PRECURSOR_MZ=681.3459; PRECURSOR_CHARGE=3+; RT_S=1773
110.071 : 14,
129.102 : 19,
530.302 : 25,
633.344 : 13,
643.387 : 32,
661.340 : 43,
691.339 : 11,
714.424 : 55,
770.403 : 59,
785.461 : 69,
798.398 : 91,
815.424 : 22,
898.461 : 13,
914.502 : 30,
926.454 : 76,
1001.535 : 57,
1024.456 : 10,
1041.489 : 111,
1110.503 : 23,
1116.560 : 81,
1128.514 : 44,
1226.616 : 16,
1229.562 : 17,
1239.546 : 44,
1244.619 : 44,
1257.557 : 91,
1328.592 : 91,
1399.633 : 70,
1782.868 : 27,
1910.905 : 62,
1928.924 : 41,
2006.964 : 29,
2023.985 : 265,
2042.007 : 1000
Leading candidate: VRQNYHQDSEAAINRQI
Estimated confidence: very strong
Could also be: none in contention
PTMs: none; Molecular formula: C85H136N30O29; Precursor error: +3.4 ppm; Bonds covered: 11 of 16; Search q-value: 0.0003
Annotation: y4 530.30; y5 643.39; y6 714.42; y7 785.46; y8 914.50; y9 1001.54; y10 1116.56; y11 1244.62; y12++ 691.34; b5 661.34; b6 798.40; b7 926.45; b8 1041.49; b9 1128.51; b10 1257.56; b11 1328.59; b12 1399.63; b15 1782.87; b16 1910.91; y11-H2O 1226.62; b8-NH3 1024.46; b9-H2O 1110.50; b10-H2O 1239.55; a5 633.34; a6 770.40; a7 898.46; a10 1229.56; p 2042.01; imm(H) 110.07

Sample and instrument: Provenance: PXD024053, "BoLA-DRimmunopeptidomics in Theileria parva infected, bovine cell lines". The sample under study is from Bos taurus. These are peptides measured without any protease digest.